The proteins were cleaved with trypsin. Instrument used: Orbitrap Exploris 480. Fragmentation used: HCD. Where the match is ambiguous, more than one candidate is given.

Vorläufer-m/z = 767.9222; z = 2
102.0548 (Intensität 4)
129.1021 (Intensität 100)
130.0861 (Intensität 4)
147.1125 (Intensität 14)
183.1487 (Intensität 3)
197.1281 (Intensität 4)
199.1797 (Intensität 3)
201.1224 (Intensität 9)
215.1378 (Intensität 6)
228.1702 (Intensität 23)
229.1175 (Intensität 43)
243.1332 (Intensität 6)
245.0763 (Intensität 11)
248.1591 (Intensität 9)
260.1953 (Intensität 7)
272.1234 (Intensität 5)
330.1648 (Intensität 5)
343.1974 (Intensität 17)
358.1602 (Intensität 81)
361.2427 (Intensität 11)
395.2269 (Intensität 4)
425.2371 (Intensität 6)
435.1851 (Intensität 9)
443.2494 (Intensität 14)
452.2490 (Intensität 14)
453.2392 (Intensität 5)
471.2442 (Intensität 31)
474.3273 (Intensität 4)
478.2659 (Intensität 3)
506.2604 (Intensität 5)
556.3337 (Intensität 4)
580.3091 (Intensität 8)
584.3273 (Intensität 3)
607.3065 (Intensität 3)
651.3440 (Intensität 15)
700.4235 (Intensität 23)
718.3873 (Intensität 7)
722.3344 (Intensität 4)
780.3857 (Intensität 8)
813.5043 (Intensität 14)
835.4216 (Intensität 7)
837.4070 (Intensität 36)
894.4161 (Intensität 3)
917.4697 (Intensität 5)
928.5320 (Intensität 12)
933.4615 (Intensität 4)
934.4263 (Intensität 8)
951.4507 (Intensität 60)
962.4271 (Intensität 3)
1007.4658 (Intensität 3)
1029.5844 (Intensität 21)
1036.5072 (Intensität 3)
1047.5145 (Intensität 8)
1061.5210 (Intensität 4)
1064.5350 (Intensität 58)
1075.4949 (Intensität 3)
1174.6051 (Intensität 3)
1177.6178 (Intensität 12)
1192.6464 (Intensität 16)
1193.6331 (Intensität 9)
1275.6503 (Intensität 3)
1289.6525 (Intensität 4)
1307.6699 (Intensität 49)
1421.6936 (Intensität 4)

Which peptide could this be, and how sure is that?
1. VKDYTDLPEITLK - 99%

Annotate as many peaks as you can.
* 102.0548 = imm. E
* 129.1021 = y1-H2O
* 130.0861 = y1-NH3
* 147.1125 = y1
* 228.1702 = b2
* 260.1953 = y2
* 330.1648 = int TDL
* 343.1974 = b3
* 361.2427 = y3
* 474.3273 = y4
* 478.2659 = a4
* 506.2604 = b4
* 607.3065 = b5
* 700.4235 = y6
* 718.3873 = y12^2
* 722.3344 = b6
* 813.5043 = y7
* 835.4216 = b7
* 928.5320 = y8
* 1029.5844 = y9
* 1061.5210 = b9
* 1174.6051 = b10
* 1192.6464 = y10
* 1275.6503 = b11
* 1289.6525 = y11-H2O
* 1307.6699 = y11
Probable co-eluting peptide: LDEILNGEAQGFTK/2 at m/z 767.89, with b2 229.1175, y2 248.1591, b3 358.1602, y3 395.2269, y4 452.2490, b4 471.2442, y5 580.3091, b5 584.3273, y6 651.3440, y7 780.3857, y8 837.4070, y9 951.4507, y10 1064.5350, y11 1177.6178, y13 1421.6936